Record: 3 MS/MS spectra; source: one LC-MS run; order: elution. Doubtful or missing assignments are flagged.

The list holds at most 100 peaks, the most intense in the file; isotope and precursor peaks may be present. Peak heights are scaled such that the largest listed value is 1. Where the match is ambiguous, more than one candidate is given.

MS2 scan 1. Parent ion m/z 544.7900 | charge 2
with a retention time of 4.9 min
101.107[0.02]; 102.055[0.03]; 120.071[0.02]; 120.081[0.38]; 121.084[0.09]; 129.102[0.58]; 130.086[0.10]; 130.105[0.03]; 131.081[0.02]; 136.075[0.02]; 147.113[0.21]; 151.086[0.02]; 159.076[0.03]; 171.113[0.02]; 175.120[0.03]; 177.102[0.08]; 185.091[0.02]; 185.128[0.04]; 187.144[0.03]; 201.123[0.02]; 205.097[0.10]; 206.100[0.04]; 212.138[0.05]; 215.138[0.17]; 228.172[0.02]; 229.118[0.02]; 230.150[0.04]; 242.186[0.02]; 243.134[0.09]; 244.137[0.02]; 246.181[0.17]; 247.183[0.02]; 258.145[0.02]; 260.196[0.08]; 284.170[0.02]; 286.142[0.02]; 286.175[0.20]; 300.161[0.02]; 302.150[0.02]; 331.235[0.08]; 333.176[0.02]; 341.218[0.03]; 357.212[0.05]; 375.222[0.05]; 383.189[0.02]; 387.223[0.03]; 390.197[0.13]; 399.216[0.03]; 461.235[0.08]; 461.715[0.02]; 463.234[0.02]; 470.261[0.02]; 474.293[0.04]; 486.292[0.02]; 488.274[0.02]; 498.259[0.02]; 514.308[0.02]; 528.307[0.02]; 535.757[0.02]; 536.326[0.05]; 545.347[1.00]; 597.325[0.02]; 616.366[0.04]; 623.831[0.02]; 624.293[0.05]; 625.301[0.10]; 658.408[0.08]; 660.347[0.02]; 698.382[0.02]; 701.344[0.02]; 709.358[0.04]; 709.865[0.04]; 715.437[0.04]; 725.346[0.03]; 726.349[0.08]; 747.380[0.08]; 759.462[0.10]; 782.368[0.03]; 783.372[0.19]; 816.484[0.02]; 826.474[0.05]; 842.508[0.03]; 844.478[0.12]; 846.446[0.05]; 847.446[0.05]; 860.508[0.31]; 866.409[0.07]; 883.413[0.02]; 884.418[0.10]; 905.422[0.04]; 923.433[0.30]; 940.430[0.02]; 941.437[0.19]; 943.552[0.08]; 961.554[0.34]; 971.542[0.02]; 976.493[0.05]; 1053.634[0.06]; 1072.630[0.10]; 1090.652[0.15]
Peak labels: nothing assigned
Rank 1: unidentified

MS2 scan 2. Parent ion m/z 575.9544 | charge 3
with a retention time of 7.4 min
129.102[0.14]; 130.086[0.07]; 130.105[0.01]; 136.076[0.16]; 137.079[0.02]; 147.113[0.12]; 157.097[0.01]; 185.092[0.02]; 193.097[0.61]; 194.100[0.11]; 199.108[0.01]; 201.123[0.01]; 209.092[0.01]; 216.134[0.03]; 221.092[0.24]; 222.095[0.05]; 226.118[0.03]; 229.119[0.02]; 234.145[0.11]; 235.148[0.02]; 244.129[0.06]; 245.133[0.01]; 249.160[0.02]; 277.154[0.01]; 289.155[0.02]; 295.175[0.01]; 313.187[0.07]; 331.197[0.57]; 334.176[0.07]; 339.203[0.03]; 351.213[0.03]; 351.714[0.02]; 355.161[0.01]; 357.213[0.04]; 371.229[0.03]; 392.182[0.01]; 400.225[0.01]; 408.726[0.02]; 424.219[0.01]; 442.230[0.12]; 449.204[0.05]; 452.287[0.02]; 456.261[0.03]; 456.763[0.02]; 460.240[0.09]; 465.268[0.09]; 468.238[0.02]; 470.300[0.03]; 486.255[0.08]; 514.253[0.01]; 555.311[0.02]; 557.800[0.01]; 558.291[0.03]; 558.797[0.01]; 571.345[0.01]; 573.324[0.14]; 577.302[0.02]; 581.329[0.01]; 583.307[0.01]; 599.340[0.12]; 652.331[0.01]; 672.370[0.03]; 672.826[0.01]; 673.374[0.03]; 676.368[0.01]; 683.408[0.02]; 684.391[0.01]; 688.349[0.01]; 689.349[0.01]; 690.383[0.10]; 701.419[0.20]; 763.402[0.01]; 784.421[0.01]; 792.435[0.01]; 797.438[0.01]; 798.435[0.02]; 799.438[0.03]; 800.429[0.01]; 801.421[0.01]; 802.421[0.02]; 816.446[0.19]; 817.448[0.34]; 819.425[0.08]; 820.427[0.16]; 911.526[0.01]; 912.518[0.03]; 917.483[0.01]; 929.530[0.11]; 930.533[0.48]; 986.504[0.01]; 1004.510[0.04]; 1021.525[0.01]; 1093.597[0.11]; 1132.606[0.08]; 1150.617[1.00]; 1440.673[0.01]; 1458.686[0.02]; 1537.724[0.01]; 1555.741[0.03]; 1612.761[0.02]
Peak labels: 129.102 = y1-H2O, 130.086 = y1-NH3, 130.105 = y1-H2O isotope, 147.113 = y1, 216.134 = y2-H2O, 234.145 = y2, 235.148 = y2 isotope, 558.291 = y5-NH3, 672.826 = y12^2+, 676.368 = y6, 1440.673 = y13-H2O, 1458.686 = y13, 1537.724 = y14-H2O, 1555.741 = y14, 1612.761 = y15
Rank 1: LGPNSETDHVTPMISK - highly likely, 90%
PTMs: none; Calculated monoisotopic mass: 1724.8403 Da; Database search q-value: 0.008; Stretches of unproven order: S5-V10, T11-I14

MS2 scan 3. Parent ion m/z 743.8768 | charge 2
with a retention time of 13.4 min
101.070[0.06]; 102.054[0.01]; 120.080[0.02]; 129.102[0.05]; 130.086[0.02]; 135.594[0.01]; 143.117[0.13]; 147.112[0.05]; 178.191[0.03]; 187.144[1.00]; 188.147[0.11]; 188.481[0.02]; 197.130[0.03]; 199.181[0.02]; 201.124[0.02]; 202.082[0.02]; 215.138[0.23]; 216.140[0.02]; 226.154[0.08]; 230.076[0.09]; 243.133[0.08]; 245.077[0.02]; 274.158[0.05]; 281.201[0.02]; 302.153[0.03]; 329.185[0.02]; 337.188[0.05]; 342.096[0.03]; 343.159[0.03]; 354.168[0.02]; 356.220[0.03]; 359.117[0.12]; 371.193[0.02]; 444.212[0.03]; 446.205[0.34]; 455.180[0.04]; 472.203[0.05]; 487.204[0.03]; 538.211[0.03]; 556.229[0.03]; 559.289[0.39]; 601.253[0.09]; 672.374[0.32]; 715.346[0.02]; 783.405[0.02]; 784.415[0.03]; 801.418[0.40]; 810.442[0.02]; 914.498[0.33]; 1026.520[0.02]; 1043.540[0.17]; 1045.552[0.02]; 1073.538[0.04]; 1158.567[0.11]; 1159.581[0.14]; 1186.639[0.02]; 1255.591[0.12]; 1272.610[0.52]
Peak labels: nothing assigned
Rank 1: no peptide assigned

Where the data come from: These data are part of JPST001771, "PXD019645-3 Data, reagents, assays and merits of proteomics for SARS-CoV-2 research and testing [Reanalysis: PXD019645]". The study provides deep proteomes of cell line models used in SARS-CoV-2 research (Calu-3, Caco-2, ACE2-transfected A549, Vero E6) and follows proteome changes upon SARS-CoV-2 infection of Vero E6 cells. It also builds spectral libraries for DIA and PRM assays of viral proteins. Sample conditions: material: cells. The protease here was trypsin. Data were collected on Orbitrap Fusion Lumos.